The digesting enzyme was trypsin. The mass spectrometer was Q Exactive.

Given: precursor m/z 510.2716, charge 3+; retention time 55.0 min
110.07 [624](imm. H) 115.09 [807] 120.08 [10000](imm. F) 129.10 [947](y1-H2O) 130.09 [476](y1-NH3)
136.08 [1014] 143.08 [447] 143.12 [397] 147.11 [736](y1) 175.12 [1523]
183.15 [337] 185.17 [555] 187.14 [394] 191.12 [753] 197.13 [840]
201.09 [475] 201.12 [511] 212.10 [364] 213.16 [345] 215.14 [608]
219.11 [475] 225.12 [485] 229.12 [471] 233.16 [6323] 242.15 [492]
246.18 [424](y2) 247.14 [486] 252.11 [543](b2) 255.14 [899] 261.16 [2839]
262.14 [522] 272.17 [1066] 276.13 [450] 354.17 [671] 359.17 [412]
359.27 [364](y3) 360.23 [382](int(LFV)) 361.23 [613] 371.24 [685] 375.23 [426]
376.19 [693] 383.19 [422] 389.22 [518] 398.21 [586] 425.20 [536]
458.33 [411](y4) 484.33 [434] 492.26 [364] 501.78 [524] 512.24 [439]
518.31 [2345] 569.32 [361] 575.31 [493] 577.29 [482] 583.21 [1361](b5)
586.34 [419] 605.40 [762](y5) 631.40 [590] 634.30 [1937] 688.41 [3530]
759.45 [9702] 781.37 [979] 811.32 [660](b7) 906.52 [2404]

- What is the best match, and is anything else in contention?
  HNTDDLDLFVLVK
Conf.: 0.99